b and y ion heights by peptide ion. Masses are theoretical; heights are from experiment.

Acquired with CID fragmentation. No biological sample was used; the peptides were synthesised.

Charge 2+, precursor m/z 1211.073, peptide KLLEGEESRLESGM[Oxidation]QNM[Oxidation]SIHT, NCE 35
```text
* 799.420;4 = b7
* 1042.553;12 = b9
* 1083.014;17 = b19++
* 1090.483;4 = y19++
* 1137.466;21 = y10
* 1147.025;100 = y20++
* 1151.544;54 = b20++
* 1155.637;4 = b10
* 1284.679;21 = b11
```

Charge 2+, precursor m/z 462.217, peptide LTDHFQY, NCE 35
```text
* 182.081;57 = y1
* 215.139;19 = b2
* 310.140;2 = y2
* 355.151;2 = y5++
* 371.680;23 = b6++
* 405.674;1 = y6++
* 467.225;1 = b4
* 594.267;1 = y4
* 614.293;7 = b5
* 709.294;57 = y5
* 742.352;100 = b6
* 810.342;6 = y6
```

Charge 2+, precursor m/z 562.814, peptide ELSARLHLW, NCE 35
```text
* 205.097;26 = y1
* 243.134;3 = b2
* 284.666;2 = y4++
* 318.181;29 = y2
* 330.166;1 = b3
* 398.235;3 = y6++
* 404.227;42 = b7++
* 441.751;11 = y7++
* 455.240;9 = y3
* 460.769;100 = b8++
* 498.293;19 = y8++
* 557.304;5 = b5
* 568.324;2 = y4
* 670.388;9 = b6
* 724.425;5 = y5
* 795.462;6 = y6
* 807.447;48 = b7
* 882.494;21 = y7
* 920.531;22 = b8
```

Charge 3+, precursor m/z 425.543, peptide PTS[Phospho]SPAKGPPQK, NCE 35
```text
* 147.113;18 = y1
* 199.108;8 = b2
* 235.142;5 = y4++
* 263.653;15 = y5++
* 275.171;3 = y2
* 327.700;26 = y6++
* 363.219;5 = y7++
* 366.106;18 = b3
* 372.224;28 = y3
* 375.165;10 = b7++
* 403.676;18 = b8++
* 411.745;44 = y8++
* 452.202;23 = b9++
* 453.138;8 = b4
* 455.261;59 = y9++
* 469.277;31 = y4
* 500.729;8 = b10++
* 526.298;100 = y5
* 538.760;23 = y10++
* 550.191;3 = b5
* 564.758;23 = b11++
* 589.284;15 = y11++
* 621.228;21 = b6
* 654.393;13 = y6
* 725.430;3 = y7
* 749.323;10 = b7
```